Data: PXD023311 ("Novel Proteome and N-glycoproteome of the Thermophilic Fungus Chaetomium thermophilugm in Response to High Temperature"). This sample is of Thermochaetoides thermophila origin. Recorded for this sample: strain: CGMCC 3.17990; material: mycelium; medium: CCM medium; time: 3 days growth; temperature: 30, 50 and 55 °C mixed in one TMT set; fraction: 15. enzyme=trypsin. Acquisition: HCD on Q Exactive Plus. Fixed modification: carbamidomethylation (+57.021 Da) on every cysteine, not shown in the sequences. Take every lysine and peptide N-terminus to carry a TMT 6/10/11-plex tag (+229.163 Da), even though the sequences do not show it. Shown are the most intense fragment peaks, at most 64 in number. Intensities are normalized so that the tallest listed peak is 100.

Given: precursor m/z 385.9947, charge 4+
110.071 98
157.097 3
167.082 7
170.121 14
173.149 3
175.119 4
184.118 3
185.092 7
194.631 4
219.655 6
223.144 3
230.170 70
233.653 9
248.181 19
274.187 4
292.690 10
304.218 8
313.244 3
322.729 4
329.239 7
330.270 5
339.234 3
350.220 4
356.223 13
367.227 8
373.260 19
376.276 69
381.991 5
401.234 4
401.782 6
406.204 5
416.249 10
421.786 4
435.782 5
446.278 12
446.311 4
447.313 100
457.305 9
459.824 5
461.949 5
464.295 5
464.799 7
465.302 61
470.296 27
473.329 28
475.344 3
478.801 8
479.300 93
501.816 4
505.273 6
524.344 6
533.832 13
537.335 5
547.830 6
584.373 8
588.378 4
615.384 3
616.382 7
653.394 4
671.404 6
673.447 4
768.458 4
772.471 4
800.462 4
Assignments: H immonium = 110.071, internal-PS-CO = 157.097, internal-PS-H2O = 167.082, internal-PS = 185.092, whole tag = 230.170, y3 2+ = 292.690, y1 = 376.276, b1 = 416.249, b3 2+ = 435.782, y2 = 447.313, b4-H2O 2+ = 470.296, b4 2+ = 479.300, b5 2+ = 547.830, y3 = 584.373, y4-H2O = 653.394, y4 = 671.404, y5 = 768.458
Peptide call: WKPSHAK [confident]
Theoretical neutral mass: 1539.9494 Da
Precursor error: +0.2 ppm
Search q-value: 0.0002
Order taken from the database: none